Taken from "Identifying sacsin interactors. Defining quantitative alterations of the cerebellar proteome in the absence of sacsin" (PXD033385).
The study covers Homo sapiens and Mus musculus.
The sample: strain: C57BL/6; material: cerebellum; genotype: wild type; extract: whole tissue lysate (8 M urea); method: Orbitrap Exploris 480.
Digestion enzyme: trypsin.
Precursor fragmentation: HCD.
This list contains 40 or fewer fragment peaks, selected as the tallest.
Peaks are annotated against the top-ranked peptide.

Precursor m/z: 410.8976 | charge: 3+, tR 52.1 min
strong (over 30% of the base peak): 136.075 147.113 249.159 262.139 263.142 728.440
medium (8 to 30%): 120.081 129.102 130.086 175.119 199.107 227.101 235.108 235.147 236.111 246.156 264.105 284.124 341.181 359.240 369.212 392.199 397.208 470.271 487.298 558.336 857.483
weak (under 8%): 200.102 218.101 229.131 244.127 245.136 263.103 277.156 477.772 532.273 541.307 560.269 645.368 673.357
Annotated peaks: [(175.119, "y1 +R"), (246.156, "y2 +A"), (359.240, "y3 +L"), (487.298, "y4 +Q"), (558.336, "y5 +A"), (728.440, "y7 +GL"), (857.483, "y8 +E"), (477.772, "y9^2 +P"), (277.156, "b2 +LY"), (560.269, "b5 +PEG"), (673.357, "b6 +L"), (229.131, "y2-NH3"), (470.271, "y4-NH3"), (541.307, "y5-NH3"), (249.159, "a2"), (532.273, "a5"), (199.107, "internal-PE-CO"), (200.102, "internal-AQ"), (227.101, "internal-PE"), (284.124, "internal-PEG"), (397.208, "internal-PEGL"), (136.075, "Imm-Y")]
Proposed sequence: LYPEGLAQLAR [0.99]
Chemical formula: C56H91N15O16
Calculated monoisotopic mass: 1229.6768 Da
Explained intensity: 52%
Backbone bonds with an ion: 9 of 10
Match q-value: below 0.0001